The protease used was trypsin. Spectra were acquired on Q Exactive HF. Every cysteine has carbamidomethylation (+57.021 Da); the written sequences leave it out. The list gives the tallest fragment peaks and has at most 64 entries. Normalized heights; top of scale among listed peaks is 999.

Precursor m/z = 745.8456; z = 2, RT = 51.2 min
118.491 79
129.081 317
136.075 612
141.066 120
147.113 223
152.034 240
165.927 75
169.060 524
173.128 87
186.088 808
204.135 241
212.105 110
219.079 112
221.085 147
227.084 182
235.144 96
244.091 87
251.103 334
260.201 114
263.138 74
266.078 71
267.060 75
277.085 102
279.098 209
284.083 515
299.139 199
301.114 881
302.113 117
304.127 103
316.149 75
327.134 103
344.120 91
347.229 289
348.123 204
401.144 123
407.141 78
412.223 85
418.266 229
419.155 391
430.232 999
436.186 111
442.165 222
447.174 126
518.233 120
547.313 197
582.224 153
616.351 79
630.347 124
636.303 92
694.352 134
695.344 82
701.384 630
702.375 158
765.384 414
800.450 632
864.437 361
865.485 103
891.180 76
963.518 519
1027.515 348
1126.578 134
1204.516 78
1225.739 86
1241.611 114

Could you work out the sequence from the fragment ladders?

With a charge of 2+, the precursor at m/z 745.8456 amounts to 1489.677 Da as a neutral molecule.

y series, C-terminal end first, starting from the mass of water plus a proton (19.018):
y1 147.113: +128.095 = K
y2 260.201: +113.088 = L/I
y3 347.229: +87.028 = S
y4 418.266: +71.037 = A
y5 547.313: +129.047 = E
y6 694.352: +147.039 = M(+15.99)
y7 765.384: +71.032 = A
y9 1027.515: +262.131 = perhaps V + Y (order unknown)
Whole peptide (MH+) minus the last y ion: 463.17 = an open gap

b series, read from the N-terminus, beginning at a proton (1.007):
b2 186.088: +185.081 = perhaps A + N, or G + Q (order unknown)
b3 301.114: +115.026 = D

From b 301.114, y 1027.515 and the neutral mass: 163.06 = Y

Sequence with mass gaps: (185.081 Da)DY(262.131 Da)AM(+15.99)EASLK. L is written for L/I.

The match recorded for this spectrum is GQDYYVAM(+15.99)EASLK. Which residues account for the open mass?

GQ weighs 185.080, for the gap of 185.081.
YV weighs 262.132, for the gap of 262.131.
The whole peptide comes to 1489.676 Da, against 1489.677 measured.

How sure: 99%
Matched peaks: imm(Y) = 136.075; y1+ = 147.113; b2-NH3+ = 169.060; b2+ = 186.088; y2+ = 260.201; b3-NH3+ = 284.083; b3+ = 301.114; y3+ = 347.229; internal AM(+15.99)E = 348.123; y4+ = 418.266; internal DYY = 442.165; y5+ = 547.313; y6-CH4SO+ = 630.347; y6+ = 694.352; y7-CH4SO+ = 701.384; y7+ = 765.384; y8-CH4SO+ = 800.450; y9-CH4SO+ = 963.518; y9+ = 1027.515; y10-CH4SO+ = 1126.578; y11-CH4SO+ = 1241.611